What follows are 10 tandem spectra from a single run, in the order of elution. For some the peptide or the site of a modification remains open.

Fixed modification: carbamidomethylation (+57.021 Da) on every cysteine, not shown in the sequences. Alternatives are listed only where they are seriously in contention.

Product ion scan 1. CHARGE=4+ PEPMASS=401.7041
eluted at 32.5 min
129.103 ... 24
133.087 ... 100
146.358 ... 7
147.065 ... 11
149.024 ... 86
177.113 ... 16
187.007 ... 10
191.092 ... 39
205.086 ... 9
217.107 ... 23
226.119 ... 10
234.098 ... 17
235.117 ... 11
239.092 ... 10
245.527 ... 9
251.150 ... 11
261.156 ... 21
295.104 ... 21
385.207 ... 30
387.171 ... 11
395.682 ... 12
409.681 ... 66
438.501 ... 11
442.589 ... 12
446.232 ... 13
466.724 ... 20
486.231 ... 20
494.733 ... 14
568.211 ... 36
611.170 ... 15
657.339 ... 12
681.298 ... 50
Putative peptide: GGHSGGDIHLGLGNANK
Reliability: 0.90
Monoisotopic mass: 1602.7863 Da; Error: +0.6 ppm; Matched intensity: 35%
Labelled peaks: 129.103 -> y_1-18, 234.098 -> b_3-18, 261.156 -> y_2, 409.681 -> b_9^2+, 446.232 -> y_4, 486.231 -> y_5-17, 494.733 -> b_11^2+, 568.211 -> b_7, 681.298 -> b_8

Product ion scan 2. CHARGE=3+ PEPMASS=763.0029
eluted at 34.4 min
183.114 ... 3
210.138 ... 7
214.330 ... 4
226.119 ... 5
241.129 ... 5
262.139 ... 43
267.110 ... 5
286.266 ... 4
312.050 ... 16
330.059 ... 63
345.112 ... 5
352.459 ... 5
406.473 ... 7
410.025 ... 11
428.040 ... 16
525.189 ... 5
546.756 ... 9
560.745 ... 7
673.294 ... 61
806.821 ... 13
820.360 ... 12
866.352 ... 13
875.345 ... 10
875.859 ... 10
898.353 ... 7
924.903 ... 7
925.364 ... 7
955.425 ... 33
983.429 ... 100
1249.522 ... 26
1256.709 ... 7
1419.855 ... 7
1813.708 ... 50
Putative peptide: TREGNDFYHEM[+15.9949]TDSNVIDK
Reliability: 0.45
Could also be: TREGNDFYHEM[+15.9949]TDSNVLDK [0.45]
These differ only by I and L, which have the same mass.
Labelled peaks (first sequence): 241.129 -> b_2-17, 262.139 -> y_2, 267.110 -> internal HE, 560.745 -> b_9^2+, 673.294 -> b_6, 806.821 -> b_13^2+, 820.360 -> b_7, 898.353 -> b_15-18^2+, 955.425 -> a_8, 983.429 -> b_8, 1249.522 -> b_10, 1813.708 -> b_15

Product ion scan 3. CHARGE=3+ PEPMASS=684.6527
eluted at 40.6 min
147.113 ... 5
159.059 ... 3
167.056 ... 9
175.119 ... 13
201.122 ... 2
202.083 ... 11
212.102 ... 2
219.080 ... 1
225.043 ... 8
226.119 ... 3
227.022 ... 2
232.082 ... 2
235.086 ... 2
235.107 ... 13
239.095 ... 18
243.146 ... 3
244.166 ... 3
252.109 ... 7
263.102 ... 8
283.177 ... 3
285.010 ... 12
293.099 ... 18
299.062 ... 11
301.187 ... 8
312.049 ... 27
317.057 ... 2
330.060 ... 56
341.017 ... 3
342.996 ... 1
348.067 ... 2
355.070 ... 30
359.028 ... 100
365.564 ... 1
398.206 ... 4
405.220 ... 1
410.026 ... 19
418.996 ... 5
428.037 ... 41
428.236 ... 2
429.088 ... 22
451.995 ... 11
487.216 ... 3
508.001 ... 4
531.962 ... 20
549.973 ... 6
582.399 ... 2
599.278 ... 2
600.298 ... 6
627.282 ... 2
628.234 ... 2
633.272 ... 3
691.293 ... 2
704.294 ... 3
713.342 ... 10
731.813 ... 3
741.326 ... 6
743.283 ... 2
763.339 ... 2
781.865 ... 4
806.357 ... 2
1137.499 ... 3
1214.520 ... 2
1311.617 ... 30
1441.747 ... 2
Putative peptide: DFLNHNPNNPAWADRDR
Reliability: 0.90
Monoisotopic mass: 2050.9358 Da; Error: +0.2 ppm; Matched intensity: 15%
Labelled peaks: 175.119 -> y_1, 235.107 -> a_2, 263.102 -> b_2, 428.236 -> y_3-18, 599.278 -> y_10-17^2+, 627.282 -> b_5, 713.342 -> y_12^2+, 741.326 -> b_6, 781.865 -> y_13^2+, 1311.617 -> y_11

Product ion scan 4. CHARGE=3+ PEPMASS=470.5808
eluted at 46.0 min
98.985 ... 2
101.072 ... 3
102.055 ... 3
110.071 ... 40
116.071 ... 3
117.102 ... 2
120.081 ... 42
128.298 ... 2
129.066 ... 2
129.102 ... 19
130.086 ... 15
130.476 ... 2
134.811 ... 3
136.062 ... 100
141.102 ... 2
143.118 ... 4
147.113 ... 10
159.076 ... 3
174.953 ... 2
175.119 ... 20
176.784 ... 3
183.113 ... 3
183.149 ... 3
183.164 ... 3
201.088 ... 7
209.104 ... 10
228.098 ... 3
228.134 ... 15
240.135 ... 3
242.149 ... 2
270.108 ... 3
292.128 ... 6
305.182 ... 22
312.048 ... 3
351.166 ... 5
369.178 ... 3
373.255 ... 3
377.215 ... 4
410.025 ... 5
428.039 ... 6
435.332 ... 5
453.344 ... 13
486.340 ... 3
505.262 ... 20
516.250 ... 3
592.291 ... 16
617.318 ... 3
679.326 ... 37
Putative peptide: VQLSGFVSSAESAK
Reliability: 0.90
Monoisotopic mass: 1408.7198 Da; Error: +0.5 ppm; Matched intensity: 45%
Labelled peaks: 101.072 -> Imm-Q, 102.055 -> Imm-E, 120.081 -> Imm-F, 129.102 -> y_1-18, 130.086 -> y_1-17, 147.113 -> y_1, 209.104 -> y_4-17^2+, 228.134 -> b_2, 292.128 -> internal SGF, 305.182 -> y_3, 505.262 -> y_5, 592.291 -> y_6, 679.326 -> y_7

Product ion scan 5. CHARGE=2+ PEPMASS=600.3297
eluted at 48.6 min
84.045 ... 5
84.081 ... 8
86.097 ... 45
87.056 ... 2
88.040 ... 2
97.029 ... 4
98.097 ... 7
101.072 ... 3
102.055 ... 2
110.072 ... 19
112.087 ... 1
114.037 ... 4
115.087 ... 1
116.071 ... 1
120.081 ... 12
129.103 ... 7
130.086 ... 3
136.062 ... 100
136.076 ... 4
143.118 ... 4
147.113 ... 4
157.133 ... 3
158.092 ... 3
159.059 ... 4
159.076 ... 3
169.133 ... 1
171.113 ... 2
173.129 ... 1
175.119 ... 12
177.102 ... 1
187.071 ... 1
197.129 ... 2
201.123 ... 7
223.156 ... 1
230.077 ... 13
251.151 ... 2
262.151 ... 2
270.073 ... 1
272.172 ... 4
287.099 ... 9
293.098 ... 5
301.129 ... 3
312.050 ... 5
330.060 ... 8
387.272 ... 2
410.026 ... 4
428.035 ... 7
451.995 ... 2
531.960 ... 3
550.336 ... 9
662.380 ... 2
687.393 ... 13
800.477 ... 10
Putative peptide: NDGILHYVIR
Reliability: 0.99
Monoisotopic mass: 1198.6459 Da; Error: -0.8 ppm; Matched intensity: 38%
Labelled peaks: 86.097 -> Imm-L/I, 87.056 -> a_1, 88.040 -> Imm-D, 110.072 -> Imm-H, 112.087 -> Imm-R-17, 136.076 -> Imm-Y, 158.092 -> y_1-17, 175.119 -> y_1, 230.077 -> b_2, 270.073 -> b_3-17, 287.099 -> b_3, 387.272 -> y_3, 550.336 -> y_4, 687.393 -> y_5, 800.477 -> y_6

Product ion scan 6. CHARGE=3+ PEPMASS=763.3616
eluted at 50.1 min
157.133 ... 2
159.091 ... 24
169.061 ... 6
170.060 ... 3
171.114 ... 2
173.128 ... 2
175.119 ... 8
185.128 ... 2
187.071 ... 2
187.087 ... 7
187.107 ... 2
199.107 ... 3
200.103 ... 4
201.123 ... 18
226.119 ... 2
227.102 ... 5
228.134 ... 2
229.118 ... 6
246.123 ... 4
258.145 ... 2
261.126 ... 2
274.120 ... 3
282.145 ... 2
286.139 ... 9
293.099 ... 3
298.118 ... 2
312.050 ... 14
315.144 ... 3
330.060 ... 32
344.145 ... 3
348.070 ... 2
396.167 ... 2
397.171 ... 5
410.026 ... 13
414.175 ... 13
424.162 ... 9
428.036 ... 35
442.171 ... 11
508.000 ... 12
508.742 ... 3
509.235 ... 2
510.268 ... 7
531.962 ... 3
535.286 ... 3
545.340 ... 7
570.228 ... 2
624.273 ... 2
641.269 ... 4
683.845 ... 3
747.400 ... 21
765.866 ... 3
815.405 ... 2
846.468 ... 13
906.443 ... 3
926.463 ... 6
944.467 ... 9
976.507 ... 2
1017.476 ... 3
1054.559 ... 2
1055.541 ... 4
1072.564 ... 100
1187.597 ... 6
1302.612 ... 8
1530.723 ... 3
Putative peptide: EGSWQAVDIDDPEVSDRLEK
Reliability: 0.90
Monoisotopic mass: 2287.0604 Da; Error: +1.1 ppm; Matched intensity: 57%
Labelled peaks: 159.091 -> Imm-W, 169.061 -> b_2-18, 171.114 -> internal AV, 187.071 -> b_2, 187.107 -> internal VS, 199.107 -> internal PE-28, 200.103 -> internal QA, 201.123 -> internal DI-28, 227.102 -> internal PE, 229.118 -> internal DI, 246.123 -> internal SW-28, 258.145 -> y_2-18, 274.120 -> internal SW, 286.139 -> internal AVD, 315.144 -> internal WQ, 344.145 -> internal DID, 442.171 -> b_4-18, 545.340 -> y_4, 570.228 -> b_5-18, 641.269 -> b_6-18, 747.400 -> y_6, 765.866 -> y_13^2+, 815.405 -> y_14^2+, 846.468 -> y_7, 906.443 -> y_16-17^2+, 1054.559 -> y_9-18, 1055.541 -> y_9-17, 1072.564 -> y_9, 1187.597 -> y_10, 1302.612 -> y_11, 1530.723 -> y_13

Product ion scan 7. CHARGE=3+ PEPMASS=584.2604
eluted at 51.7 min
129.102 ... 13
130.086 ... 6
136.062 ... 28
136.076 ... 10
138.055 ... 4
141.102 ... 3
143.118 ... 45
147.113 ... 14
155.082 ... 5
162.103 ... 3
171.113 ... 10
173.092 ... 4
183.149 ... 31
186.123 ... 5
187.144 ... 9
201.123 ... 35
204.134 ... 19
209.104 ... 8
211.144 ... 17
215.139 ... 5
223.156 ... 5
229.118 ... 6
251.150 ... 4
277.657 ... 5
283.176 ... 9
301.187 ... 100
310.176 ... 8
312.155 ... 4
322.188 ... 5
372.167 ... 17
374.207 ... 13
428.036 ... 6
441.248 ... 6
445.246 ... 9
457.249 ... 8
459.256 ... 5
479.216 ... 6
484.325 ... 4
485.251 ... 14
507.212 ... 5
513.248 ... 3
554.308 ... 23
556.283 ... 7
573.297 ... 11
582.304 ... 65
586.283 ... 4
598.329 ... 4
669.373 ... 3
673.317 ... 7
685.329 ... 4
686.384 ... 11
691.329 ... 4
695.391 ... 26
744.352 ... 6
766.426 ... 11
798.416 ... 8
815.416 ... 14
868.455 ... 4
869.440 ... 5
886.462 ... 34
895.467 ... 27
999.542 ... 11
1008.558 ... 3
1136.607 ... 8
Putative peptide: DITLAM[+15.9949]DCAASEFYK
Reliability: 0.90
Monoisotopic mass: 1749.7590 Da; Error: +0.2 ppm; Matched intensity: 16%
Labelled peaks: 129.102 -> y_1-18, 130.086 -> y_1-17, 136.076 -> Imm-Y, 147.113 -> y_1, 201.123 -> a_2, 229.118 -> b_2, 310.176 -> y_2, 312.155 -> b_3-18, 457.249 -> y_3, 479.216 -> y_8-18^2+, 586.283 -> y_4, 673.317 -> y_5, 744.352 -> y_6

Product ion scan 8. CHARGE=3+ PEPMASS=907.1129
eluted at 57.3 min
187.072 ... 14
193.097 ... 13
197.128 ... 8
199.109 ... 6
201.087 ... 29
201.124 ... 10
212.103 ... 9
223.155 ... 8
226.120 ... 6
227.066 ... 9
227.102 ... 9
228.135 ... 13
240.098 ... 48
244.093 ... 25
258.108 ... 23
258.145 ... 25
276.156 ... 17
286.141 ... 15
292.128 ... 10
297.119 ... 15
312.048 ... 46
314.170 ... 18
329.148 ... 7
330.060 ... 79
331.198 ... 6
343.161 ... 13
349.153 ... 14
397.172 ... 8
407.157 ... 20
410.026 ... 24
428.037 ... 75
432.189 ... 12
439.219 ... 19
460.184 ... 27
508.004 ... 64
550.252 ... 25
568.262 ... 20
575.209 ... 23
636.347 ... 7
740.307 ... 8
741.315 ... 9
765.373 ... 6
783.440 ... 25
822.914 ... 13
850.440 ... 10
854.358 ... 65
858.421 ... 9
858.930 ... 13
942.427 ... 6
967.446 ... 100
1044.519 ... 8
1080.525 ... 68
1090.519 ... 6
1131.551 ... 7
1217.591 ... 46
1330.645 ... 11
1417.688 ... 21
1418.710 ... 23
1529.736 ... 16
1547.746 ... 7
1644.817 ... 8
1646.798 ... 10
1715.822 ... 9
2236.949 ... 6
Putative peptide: LAEQGYQDVAVQSLHIINGDEYEK
Reliability: 0.99
Monoisotopic mass: 2718.3137 Da; Error: +1.2 ppm; Matched intensity: 42%
Labelled peaks: 258.145 -> y_2-18, 276.156 -> y_2, 286.141 -> internal DVA, 314.170 -> b_3, 329.148 -> internal AEQ, 343.161 -> internal QDV, 349.153 -> internal QGY, 407.157 -> internal YQD, 439.219 -> y_3, 550.252 -> y_4-18, 568.262 -> y_4, 740.307 -> y_6, 822.914 -> y_14^2+, 854.358 -> y_7, 858.421 -> y_15^2+, 858.930 -> y_15^2+ isotope, 967.446 -> y_8, 1080.525 -> y_9, 1217.591 -> y_10, 1330.645 -> y_11, 1417.688 -> y_12, 1644.817 -> y_14

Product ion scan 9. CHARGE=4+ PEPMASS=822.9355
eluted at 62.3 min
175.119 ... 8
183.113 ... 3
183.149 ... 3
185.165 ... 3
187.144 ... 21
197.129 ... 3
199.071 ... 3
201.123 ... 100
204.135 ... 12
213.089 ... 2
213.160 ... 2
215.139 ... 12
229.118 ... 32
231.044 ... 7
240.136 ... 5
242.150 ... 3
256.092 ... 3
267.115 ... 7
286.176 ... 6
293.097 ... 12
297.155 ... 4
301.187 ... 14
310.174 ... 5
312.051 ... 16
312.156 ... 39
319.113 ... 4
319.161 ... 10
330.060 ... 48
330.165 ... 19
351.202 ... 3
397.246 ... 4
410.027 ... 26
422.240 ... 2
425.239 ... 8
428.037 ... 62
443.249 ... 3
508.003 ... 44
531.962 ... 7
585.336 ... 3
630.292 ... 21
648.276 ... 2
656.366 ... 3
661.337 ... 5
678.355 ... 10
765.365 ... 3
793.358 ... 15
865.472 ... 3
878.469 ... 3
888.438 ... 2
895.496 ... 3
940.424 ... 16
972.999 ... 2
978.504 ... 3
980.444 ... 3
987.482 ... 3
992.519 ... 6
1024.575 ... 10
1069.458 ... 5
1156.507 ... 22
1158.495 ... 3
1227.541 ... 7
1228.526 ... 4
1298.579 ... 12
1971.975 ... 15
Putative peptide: ETVIVMNVAAHHGAQLNGEVLINSIQQAGFK
Reliability: 0.90
Monoisotopic mass: 3287.7085 Da; Error: +1.3 ppm; Matched intensity: 15%
Labelled peaks: 213.089 -> b_2-18, 312.156 -> b_3-18, 330.165 -> b_3, 351.202 -> y_3, 422.240 -> y_4, 425.239 -> b_4-18, 443.249 -> b_4, 661.337 -> y_6-17, 678.355 -> y_6, 878.469 -> y_8, 992.519 -> y_9, 1971.975 -> b_19

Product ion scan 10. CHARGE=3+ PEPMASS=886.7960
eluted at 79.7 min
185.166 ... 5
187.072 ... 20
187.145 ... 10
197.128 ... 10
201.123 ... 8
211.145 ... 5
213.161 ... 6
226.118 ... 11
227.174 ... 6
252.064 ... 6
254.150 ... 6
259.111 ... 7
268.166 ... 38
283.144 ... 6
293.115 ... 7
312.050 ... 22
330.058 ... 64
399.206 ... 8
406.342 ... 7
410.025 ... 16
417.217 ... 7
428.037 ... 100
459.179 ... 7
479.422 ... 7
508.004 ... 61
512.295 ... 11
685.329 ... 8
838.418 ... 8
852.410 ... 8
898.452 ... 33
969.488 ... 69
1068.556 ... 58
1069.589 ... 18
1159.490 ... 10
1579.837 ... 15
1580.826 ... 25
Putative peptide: EGLQFYEVIPVAMIVAGTQAATGHR
Reliability: 0.60
Labelled peaks: 187.072 -> b_2, 268.166 -> internal PVA, 399.206 -> internal PVAM, 512.295 -> internal PVAMI, 898.452 -> y_9, 969.488 -> y_10, 1068.556 -> y_11, 1579.837 -> y_16

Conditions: Digestion of the proteins employed trypsin.